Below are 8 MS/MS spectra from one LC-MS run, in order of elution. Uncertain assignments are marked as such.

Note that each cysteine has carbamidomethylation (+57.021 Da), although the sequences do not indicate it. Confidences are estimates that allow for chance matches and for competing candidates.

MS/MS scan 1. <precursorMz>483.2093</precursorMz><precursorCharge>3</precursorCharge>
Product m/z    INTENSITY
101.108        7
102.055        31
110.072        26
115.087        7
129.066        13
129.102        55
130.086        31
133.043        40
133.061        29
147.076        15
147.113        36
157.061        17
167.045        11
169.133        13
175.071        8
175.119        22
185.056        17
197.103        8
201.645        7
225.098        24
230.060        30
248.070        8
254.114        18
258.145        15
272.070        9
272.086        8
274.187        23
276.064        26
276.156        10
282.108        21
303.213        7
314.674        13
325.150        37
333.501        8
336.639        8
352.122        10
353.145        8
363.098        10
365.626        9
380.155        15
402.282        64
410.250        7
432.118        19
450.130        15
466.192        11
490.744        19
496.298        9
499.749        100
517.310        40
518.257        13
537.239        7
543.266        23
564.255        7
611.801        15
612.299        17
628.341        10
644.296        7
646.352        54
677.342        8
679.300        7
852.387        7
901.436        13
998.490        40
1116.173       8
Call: CDSSPD(-h2o)SAEDVRK
Estimated confidence: 50%
Could also be: CDSSPDS(-h2o)AEDVRK 35%; other 15%
Fragment assignments for the first candidate: 147.113 [y_1]; 303.213 [y_2]; 402.282 [y_3]; 201.645 [y_3++]; 517.310 [y_4]; 646.352 [y_5]; 901.436 [y_8]; 998.490 [y_9]; 499.749 [y_9++]; 543.266 [y_10++]; 644.296 [y_12++]; 276.064 [b_2]; 363.098 [b_3]; 450.130 [b_4]; 129.102 [y_1-H2O]; 130.086 [y_1-NH3]; 628.341 [y_5-H2O]; 314.674 [y_5-H2O++]; 490.744 [y_9-H2O++]; 432.118 [b_4-H2O]; 133.043 [a_1]; 248.070 [a_2]; 147.076 [int. SS-CO]; 157.061 [int. D(-h2o)S-CO]; 167.045 [int. D(-h2o)S-H2O]; 175.071 [int. SS]; 185.056 [int. D(-h2o)S]; 282.108 [int. SPD(-h2o)]; 353.145 [int. PD(-h2o)SA]; 101.108 [immonium K]; 102.055 [immonium E]

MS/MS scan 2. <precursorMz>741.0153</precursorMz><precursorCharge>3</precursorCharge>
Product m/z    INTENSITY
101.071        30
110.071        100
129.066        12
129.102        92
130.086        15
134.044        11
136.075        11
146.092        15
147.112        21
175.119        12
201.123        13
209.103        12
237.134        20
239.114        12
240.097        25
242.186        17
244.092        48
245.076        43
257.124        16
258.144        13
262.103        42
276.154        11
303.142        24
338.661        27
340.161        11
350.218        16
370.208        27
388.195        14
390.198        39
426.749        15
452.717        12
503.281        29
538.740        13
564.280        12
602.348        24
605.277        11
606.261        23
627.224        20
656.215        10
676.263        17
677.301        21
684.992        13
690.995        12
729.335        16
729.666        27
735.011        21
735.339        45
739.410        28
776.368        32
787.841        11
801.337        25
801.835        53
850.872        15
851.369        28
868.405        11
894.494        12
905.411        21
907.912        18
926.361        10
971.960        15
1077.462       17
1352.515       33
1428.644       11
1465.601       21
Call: QQTQHAVEGDCDIHVLKQD
Estimated confidence: 99%
Modifications: only the fixed ones
From protein: Alpha-2-HS-glycoprotein (AHSG, P12763)
Fragment assignments: 134.044 [y_1]; 262.103 [y_2]; 390.198 [y_3]; 503.281 [y_4]; 602.348 [y_5]; 739.410 [y_6]; 370.208 [y_6++]; 426.749 [y_7++]; 564.280 [y_9++]; 1428.644 [y_12]; 868.405 [y_15++]; 257.124 [b_2]; 244.092 [y_2-H2O]; 245.076 [y_2-NH3]; 239.114 [b_2-H2O]; 240.097 [b_2-NH3]; 340.161 [b_3-H2O]; 605.277 [b_5-H2O]; 606.261 [b_5-NH3]; 303.142 [b_5-H2O++]; 677.301 [b_6-NH3]; 338.661 [b_6-H2O++]; 776.368 [b_7-NH3]; 388.195 [b_7-H2O++]; 905.411 [b_8-NH3]; 452.717 [b_8-H2O++]; 1077.462 [b_10-NH3]; 538.740 [b_10-H2O++]; 1352.515 [b_12-NH3]; 676.263 [b_12-H2O++]; 1465.601 [b_13-NH3]; 801.337 [b_14-H2O++]; 801.835 [b_14-NH3++]; 850.872 [b_15-H2O++]; 851.369 [b_15-NH3++]; 907.912 [b_16-NH3++]; 971.960 [b_17-NH3++]; 101.071 [a_1]; 735.011 [prec-H2O+++]; 735.339 [prec-NH3+++]; 209.103 [int. HA]; 237.134 [int. HV]; 242.186 [int. LK]; 350.218 [int. IHV]; 110.071 [immonium H]

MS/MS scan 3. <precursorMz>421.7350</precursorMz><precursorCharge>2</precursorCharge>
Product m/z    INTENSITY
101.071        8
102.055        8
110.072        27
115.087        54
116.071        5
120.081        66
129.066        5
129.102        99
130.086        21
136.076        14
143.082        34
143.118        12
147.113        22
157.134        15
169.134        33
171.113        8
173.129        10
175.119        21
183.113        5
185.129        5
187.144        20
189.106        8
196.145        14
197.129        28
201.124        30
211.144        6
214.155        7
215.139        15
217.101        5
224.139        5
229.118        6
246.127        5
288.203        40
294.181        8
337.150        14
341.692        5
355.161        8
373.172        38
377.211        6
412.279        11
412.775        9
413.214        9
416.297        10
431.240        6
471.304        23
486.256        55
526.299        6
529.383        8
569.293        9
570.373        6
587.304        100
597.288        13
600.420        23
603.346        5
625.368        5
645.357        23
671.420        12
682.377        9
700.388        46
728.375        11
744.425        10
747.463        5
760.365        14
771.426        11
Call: AALTID(-h2o)EK
Estimated confidence: 55%
Could also be: AALTIDE(-h2o)K 35%
From protein: Alpha-1-antiproteinase (SERPINA1, P34955)
Fragment assignments for the first candidate: 147.113 [y_1]; 373.172 [y_3]; 486.256 [y_4]; 587.304 [y_5]; 700.388 [y_6]; 771.426 [y_7]; 143.082 [b_2]; 129.102 [y_1-H2O]; 130.086 [y_1-NH3]; 355.161 [y_3-H2O]; 569.293 [y_5-H2O]; 682.377 [y_6-H2O]; 341.692 [y_6-H2O++]; 377.211 [y_7-H2O++]; 115.087 [a_2]; 102.055 [immonium E]

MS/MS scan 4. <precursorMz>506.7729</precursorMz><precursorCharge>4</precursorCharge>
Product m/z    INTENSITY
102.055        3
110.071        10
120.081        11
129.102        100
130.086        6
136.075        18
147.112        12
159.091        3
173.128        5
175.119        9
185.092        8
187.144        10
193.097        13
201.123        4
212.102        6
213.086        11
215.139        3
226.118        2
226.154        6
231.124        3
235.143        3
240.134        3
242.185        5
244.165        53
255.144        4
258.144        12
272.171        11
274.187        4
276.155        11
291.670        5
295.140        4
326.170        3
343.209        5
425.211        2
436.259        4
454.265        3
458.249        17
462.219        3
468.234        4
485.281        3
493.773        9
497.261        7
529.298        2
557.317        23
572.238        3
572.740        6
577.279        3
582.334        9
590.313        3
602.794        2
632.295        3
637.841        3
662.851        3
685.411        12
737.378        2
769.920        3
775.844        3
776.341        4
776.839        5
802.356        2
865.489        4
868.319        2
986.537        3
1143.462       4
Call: GYKHTLN(-nh3)QIDSVKVWPR
Estimated confidence: 45%
Could also be: GYKHTLNQ(-nh3)IDSVKVWPR 30%; other 25%
Fragment assignments for the first candidate: 175.119 [y_1]; 272.171 [y_2]; 458.249 [y_3]; 557.317 [y_4]; 685.411 [y_5]; 343.209 [y_5++]; 436.259 [y_7++]; 986.537 [y_8]; 493.773 [y_8++]; 662.851 [y_11++]; 769.920 [y_13++]; 577.279 [b_10++]; 255.144 [y_2-NH3]; 468.234 [b_4-H2O]; 193.097 [a_2]; 110.071 [immonium H]; 136.075 [immonium Y]; 159.091 [immonium W]

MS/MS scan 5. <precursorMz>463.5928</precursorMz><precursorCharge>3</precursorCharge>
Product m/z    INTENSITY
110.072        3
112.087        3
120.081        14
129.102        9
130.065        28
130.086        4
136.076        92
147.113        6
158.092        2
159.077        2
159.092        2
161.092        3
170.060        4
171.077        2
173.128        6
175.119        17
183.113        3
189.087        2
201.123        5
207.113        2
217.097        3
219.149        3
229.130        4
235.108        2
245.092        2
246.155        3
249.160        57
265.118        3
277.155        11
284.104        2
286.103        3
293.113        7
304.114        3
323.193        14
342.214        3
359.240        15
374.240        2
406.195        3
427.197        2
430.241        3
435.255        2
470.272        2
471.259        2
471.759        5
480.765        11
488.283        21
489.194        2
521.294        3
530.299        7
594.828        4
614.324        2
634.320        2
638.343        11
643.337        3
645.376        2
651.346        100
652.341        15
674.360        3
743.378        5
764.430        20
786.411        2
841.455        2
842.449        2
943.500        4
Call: LSFVT(-h2o)VDSNLRR
Estimated confidence: 75%
Could also be: other 25%
Fragment assignments: 175.119 [y_1]; 645.376 [y_5]; 323.193 [y_5++]; 430.241 [y_7++]; 471.759 [y_8++]; 521.294 [y_9++]; 594.828 [y_10++]; 638.343 [y_11++]; 201.123 [b_2]; 530.299 [b_5]; 158.092 [y_1-NH3]; 743.378 [y_6-NH3]; 842.449 [y_7-NH3]; 183.113 [b_2-H2O]; 173.128 [a_2]; 112.087 [immonium R-NH3]; 120.081 [immonium F]

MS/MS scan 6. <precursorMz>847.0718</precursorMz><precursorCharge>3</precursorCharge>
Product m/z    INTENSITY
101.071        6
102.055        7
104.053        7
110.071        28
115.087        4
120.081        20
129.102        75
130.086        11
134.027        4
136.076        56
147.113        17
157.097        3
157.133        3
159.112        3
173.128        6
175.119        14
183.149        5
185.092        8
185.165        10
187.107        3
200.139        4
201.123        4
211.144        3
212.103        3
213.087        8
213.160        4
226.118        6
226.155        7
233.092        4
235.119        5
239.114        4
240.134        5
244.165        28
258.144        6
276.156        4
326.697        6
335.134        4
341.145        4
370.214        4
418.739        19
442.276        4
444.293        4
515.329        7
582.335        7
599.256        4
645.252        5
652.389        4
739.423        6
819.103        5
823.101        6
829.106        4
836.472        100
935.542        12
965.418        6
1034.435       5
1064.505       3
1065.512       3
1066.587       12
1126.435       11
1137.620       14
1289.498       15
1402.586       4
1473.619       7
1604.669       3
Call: KSVDDYQ(deam)ECYLAMVPSHAVVAR
Estimated confidence: 90%
Modifications: deamidation on Q7
From protein: Serotransferrin (TF, Q29443)
Fragment assignments: 175.119 [y_1]; 444.293 [y_4]; 515.329 [y_5]; 652.389 [y_6]; 326.697 [y_6++]; 739.423 [y_7]; 370.214 [y_7++]; 836.472 [y_8]; 418.739 [y_8++]; 935.542 [y_9]; 1066.587 [y_10]; 1137.620 [y_11]; 1126.435 [b_9]; 1289.498 [b_10]; 645.252 [b_10++]; 1402.586 [b_11]; 1473.619 [b_12]; 1604.669 [b_13]; 157.097 [int. PS-CO]; 159.112 [int. SV-CO]; 185.092 [int. PS]; 187.107 [int. SV]; 102.055 [immonium E]; 104.053 [immonium M]; 110.071 [immonium H]; 136.076 [immonium Y]

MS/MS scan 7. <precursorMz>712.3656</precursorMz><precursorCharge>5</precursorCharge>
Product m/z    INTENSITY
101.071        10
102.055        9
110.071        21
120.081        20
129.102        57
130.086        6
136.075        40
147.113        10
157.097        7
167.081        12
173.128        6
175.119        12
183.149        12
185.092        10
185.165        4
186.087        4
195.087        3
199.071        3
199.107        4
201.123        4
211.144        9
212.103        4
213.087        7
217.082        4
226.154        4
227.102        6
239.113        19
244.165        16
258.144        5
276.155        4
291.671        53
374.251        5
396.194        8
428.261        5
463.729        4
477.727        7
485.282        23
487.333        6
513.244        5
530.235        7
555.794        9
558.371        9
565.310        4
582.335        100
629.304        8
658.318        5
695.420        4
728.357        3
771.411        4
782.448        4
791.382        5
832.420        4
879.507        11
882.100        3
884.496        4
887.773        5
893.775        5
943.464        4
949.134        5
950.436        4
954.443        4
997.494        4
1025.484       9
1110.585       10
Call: unidentified

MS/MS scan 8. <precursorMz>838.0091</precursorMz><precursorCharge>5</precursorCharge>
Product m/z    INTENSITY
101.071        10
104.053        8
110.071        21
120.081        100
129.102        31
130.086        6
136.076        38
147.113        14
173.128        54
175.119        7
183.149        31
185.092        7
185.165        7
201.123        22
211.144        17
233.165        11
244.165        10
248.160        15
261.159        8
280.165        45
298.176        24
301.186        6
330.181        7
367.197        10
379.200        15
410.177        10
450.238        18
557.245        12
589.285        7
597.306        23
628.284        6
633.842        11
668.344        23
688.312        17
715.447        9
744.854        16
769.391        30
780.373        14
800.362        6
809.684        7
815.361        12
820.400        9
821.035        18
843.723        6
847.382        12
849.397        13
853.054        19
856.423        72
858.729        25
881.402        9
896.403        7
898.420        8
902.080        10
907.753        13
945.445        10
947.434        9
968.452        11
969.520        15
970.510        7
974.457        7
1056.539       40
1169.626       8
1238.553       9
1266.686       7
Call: ANSHFATAFYQHLADSKNNN(-nh3)DNIFLSP(ox)LSISTAFAMTK
Estimated confidence: 40%
Could also be: other 60%
Fragment assignments: 147.113 [y_1]; 248.160 [y_2]; 379.200 [y_3]; 450.238 [y_4]; 597.306 [y_5]; 668.344 [y_6]; 769.391 [y_7]; 856.423 [y_8]; 1056.539 [y_10]; 1169.626 [y_11]; 410.177 [b_4]; 557.245 [b_5]; 628.284 [b_6]; 800.362 [b_8]; 947.434 [b_9]; 1238.553 [b_11]; 688.312 [b_12++]; 744.854 [b_13++]; 780.373 [b_14++]; 881.402 [b_16++]; 945.445 [b_17++]; 815.361 [b_22+++]; 853.054 [b_23+++]; 902.080 [b_24+++]; 129.102 [y_1-H2O]; 130.086 [y_1-NH3]; 173.128 [int. LS-CO]; 201.123 [int. LS]; 233.165 [int. IF-CO]; 261.159 [int. IF]; 101.071 [immonium Q]; 104.053 [immonium M]; 110.071 [immonium H]; 120.081 [immonium F]; 136.076 [immonium Y]

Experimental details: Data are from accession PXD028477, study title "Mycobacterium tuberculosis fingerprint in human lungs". Organisms in this study: Homo sapiens and Mycobacterium tuberculosis H37Rv. Sample conditions: material: exhaled breath condensate; extract: total protein, trypsin digest. Protease used: trypsin. Spectra from Q Exactive HF-X.